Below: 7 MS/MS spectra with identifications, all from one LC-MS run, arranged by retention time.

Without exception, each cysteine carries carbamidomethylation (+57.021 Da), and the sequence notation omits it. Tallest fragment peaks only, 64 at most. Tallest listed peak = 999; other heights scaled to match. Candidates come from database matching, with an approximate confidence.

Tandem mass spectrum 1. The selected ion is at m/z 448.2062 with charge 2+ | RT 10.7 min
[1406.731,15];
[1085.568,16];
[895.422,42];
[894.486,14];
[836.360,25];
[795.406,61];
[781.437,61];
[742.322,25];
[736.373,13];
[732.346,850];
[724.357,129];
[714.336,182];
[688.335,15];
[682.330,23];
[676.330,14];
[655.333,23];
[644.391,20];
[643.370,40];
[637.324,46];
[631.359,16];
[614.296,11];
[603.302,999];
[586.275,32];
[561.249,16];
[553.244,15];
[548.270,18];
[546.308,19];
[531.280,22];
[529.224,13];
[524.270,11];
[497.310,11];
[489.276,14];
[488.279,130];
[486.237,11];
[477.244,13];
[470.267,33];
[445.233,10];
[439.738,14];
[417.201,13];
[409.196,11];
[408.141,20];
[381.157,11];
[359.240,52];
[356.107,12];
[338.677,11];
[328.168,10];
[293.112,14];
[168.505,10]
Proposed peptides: {"YEDEIAR": "almost certain, 99%"}
Formula: C38H58N10O15
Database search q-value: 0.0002
Protein: Transcriptional repressor Tup1 N-terminal domain-containing protein (PDIGIT_LOCUS6484, A0A9W4UEJ3)
Residues: 80-86
Measured neutral mass: 894.398 Da
Peak assignments: [(359.240, "y3"), (488.279, "y4"), (603.302, "y5"), (732.346, "y6"), (293.112, "b2"), (408.141, "b3"), (470.267, "y4-18"), (586.275, "y5-17"), (714.336, "y6-18")]

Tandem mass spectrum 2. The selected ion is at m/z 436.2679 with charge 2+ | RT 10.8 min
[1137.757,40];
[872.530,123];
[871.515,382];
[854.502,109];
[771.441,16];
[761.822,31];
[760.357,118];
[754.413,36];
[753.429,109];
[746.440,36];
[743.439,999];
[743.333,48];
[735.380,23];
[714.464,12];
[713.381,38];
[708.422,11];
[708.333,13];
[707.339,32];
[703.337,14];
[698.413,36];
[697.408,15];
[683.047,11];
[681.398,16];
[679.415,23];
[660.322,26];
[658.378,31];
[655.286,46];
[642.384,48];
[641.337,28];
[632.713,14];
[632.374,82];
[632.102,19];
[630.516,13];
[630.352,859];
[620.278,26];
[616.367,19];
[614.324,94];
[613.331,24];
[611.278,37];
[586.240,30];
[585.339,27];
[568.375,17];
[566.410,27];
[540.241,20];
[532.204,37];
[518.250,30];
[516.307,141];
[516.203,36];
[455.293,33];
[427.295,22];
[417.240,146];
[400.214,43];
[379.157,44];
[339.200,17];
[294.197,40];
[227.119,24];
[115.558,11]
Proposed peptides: {"KLNVLER": "almost certain, 99%"}
Formula: C38H70N12O11
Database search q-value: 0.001
Measured neutral mass: 870.521 Da
Peak assignments: [(417.240, "y3"), (516.307, "y4"), (630.352, "y5"), (743.439, "y6"), (455.293, "b4"), (568.375, "b5"), (697.408, "b6"), (400.214, "y3-17"), (613.331, "y5-17"), (339.200, "b3-17"), (679.415, "b6-18"), (427.295, "a4")]

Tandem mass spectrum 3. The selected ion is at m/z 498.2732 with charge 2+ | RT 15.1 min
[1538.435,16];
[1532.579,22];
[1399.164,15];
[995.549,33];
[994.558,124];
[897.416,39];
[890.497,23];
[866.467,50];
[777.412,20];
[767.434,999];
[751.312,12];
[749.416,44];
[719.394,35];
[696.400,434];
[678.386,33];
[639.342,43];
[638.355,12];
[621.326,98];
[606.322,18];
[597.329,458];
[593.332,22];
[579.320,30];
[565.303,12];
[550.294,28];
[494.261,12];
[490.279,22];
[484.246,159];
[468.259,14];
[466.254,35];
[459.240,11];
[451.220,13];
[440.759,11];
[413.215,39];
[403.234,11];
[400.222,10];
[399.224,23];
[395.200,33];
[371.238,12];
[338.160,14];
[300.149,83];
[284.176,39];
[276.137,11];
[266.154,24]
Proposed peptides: {"DIAVIAEHK": "almost certain, 99%"}
Formula: C44H74N12O14
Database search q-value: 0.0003
Protein: Membrane insertase YidC/Oxa/ALB C-terminal domain-containing protein (PDIGIT_LOCUS2629, A0A9W4U493)
Residues: 564-572
Measured neutral mass: 994.532 Da
Peak assignments: [(284.176, "y2"), (413.215, "y3"), (484.246, "y4"), (597.329, "y5"), (696.400, "y6"), (767.434, "y7"), (440.759, "y8^2+"), (300.149, "b3"), (399.224, "b4"), (395.200, "y3-18"), (579.320, "y5-18"), (678.386, "y6-18"), (749.416, "y7-18"), (995.549, "precursor")]

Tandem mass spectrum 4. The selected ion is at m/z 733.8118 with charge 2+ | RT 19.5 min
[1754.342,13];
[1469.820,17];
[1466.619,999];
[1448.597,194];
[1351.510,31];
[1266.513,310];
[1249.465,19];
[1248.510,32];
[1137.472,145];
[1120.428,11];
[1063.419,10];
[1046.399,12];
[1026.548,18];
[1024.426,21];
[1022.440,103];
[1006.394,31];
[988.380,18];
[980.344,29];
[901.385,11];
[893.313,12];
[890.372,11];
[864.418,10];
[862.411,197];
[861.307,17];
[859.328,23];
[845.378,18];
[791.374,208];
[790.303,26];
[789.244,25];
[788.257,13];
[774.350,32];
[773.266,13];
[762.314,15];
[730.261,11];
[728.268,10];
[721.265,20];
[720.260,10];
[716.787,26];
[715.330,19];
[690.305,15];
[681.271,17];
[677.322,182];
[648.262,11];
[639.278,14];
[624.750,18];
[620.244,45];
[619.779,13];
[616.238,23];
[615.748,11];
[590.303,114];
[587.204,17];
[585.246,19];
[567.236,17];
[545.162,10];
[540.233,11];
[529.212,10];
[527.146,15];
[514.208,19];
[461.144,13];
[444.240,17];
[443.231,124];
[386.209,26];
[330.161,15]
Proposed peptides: {"SIEDCANSFGPNR": "almost certain, 99%"}
Formula: C59H91N19O23S
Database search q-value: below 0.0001
Protein: Heme peroxidase (PDIGIT_LOCUS1311, A0A9W4U2M6)
Residues: 487-499
Measured neutral mass: 1465.609 Da
Peak assignments: [(386.209, "y3"), (443.231, "y4"), (590.303, "y5"), (677.322, "y6"), (791.374, "y7"), (862.411, "y8"), (1022.440, "y9"), (1137.472, "y10"), (1266.513, "y11"), (690.305, "y12^2+"), (330.161, "b3"), (790.303, "b7"), (774.350, "y7-17"), (845.378, "y8-17"), (1120.428, "y10-17"), (1248.510, "y11-18"), (1249.465, "y11-17"), (624.750, "y11-18^2+"), (587.204, "b5-18"), (773.266, "b7-17"), (859.328, "b8-18"), (1006.394, "b9-18"), (1063.419, "b10-18"), (1466.619, "precursor"), (461.144, "internal DCAN")]

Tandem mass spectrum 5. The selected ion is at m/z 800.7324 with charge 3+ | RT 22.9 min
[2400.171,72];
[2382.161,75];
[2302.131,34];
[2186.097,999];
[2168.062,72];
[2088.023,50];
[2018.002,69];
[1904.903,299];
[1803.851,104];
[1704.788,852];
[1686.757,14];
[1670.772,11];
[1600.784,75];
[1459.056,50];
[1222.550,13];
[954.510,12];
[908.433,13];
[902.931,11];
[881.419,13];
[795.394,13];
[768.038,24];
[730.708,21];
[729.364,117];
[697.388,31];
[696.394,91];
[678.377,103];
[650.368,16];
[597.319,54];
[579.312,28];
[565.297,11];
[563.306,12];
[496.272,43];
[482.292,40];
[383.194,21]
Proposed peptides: {"VDPALTVPQGSLNNSAGESHPGPR": "highly likely, 90%"}
Formula: C101H162N32O36
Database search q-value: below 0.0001
Protein: PPM-type phosphatase domain-containing protein (PDIGIT_LOCUS5684, A0A9W4UAI0)
Residues: 255-278
Measured neutral mass: 2399.175 Da
Peak assignments: [(563.306, "y5"), (1222.550, "y12"), (1704.788, "y17"), (1803.851, "y18"), (1904.903, "y19"), (2018.002, "y20"), (2186.097, "y22"), (729.364, "y22^3+"), (383.194, "b4"), (496.272, "b5"), (597.319, "b6"), (696.394, "b7"), (2168.062, "y22-18"), (579.312, "b6-18"), (678.377, "b7-18"), (2400.171, "precursor"), (482.292, "internal PALTV")]

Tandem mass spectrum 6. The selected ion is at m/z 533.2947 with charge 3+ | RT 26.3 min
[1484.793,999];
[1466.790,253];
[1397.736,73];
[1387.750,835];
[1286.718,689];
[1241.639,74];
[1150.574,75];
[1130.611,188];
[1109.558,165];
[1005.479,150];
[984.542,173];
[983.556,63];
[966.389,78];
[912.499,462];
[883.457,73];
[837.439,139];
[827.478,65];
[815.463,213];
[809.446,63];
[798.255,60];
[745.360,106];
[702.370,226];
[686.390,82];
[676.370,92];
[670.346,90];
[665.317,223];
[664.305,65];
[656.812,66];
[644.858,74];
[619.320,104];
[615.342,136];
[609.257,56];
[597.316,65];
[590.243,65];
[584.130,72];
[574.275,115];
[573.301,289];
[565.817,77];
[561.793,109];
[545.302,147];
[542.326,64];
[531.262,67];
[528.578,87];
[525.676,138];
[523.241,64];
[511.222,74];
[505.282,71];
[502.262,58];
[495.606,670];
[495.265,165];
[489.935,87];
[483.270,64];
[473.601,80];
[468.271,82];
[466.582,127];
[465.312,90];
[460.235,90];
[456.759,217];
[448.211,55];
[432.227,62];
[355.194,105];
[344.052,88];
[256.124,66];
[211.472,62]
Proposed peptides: {"LPTGVFAPIKNPDTK": "almost certain, 99%"}
Formula: C74H120N18O21
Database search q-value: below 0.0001
Protein: Uncharacterized protein (PDIGIT_LOCUS2142, A0A9W4U655)
Residues: 83-97
Measured neutral mass: 1596.862 Da
Peak assignments: [(460.235, "y4"), (574.275, "y5"), (702.370, "y6"), (815.463, "y7"), (912.499, "y8"), (456.759, "y8^2+"), (983.556, "y9"), (1130.611, "y10"), (565.817, "y10^2+"), (1286.718, "y12"), (1387.750, "y13"), (1484.793, "y14"), (495.606, "y14^3+"), (468.271, "b5"), (615.342, "b6"), (686.390, "b7"), (483.270, "y9-18^2+"), (1466.790, "y14-18"), (355.194, "internal PTGV"), (502.262, "internal PTGVF"), (573.301, "internal PTGVFA")]

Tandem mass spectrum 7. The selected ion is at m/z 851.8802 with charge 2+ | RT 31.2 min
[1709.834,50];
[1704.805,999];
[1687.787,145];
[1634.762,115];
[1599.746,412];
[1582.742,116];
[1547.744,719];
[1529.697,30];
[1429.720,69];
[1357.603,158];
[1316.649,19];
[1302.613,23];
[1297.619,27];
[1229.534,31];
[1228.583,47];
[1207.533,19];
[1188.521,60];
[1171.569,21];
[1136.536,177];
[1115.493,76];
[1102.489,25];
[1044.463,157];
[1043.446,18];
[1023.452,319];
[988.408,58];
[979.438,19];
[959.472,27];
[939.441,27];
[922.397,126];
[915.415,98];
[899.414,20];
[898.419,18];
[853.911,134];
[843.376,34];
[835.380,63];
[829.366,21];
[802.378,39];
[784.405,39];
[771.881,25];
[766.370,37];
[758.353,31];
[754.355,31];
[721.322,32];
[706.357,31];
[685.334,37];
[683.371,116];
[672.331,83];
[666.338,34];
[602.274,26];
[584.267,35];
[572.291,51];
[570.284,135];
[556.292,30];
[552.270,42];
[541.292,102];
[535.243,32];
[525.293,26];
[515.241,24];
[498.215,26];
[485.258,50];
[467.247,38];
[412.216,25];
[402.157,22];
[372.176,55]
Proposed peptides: {"DANTLSLDDDAPNWR": "highly likely, 90%"}
Formula: C71H107N21O28
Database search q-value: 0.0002
Protein: Histone acetyltransferase (PDIGIT_LOCUS3647, A0A9W4XG40)
Residues: 182-196
Measured neutral mass: 1701.746 Da
Peak assignments: [(572.291, "y4"), (758.353, "y6"), (988.408, "y8"), (1188.521, "y10"), (402.157, "b4"), (515.241, "b5"), (602.274, "b6"), (498.215, "b5-17"), (584.267, "b6-18"), (843.376, "precursor-17^2+")]

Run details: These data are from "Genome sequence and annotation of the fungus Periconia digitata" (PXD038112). The specimen is from Periconia digitata. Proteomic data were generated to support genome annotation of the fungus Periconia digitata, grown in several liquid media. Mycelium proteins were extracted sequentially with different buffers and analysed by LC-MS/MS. Experimental condition: strain: Y3 (CNCM I-4278); material: mycelium. The protein sample was treated with trypsin for digestion. Run on timsTOF Pro.